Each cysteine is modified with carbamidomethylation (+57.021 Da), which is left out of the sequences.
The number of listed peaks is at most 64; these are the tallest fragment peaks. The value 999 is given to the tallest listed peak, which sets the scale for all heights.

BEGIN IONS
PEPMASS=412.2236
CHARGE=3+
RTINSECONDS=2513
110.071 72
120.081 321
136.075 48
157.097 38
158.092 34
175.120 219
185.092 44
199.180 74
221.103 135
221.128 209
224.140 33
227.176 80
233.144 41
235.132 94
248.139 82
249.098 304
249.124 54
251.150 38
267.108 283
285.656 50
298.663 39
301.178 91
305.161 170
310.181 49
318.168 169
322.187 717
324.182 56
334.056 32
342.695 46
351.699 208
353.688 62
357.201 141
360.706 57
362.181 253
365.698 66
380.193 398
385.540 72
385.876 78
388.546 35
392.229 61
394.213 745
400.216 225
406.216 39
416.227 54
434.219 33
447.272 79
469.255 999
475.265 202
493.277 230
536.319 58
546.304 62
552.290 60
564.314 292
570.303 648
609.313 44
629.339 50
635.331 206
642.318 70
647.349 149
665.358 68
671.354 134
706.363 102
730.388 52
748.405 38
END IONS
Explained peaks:
mz,ion
175.12,y1 +R
322.19,y2 +F
469.26,y3 +F
235.13,y3++
570.30,y4 +T
285.66,y4++
671.35,y5 +T
267.11,b2 +EH
380.19,b3 +L
493.28,b4 +L
564.31,b5 +A
665.36,b6 +T
158.09,y1-NH3
305.16,y2-NH3
552.29,y4-H2O
249.10,b2-H2O
362.18,b3-H2O
475.27,b4-H2O
546.30,b5-H2O
647.35,b6-H2O
324.18,b6-H2O++
748.41,b7-H2O
536.32,a5
406.22,parent-H2O+++
199.18,internal LL-CO
221.13,internal TF-CO
227.18,internal LL
249.12,internal TF
251.15,internal HL
110.07,imm H
120.08,imm F
Leading candidate: EHLLATTFFR, confident, 99%
Molecular formula: C58H87N15O15 | Theoretical neutral mass: 1233.6506 Da | Precursor mass error: -1.3 ppm | Matched intensity: 66% | Bonds covered: 8 of 9 | Neutral mass: 1233.649 Da

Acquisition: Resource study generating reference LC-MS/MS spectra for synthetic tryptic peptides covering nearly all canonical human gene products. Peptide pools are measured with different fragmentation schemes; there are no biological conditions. Sample conditions: run type: standard. For these spectra the fragmentation method was HCD. Origin: chemical peptide synthesis.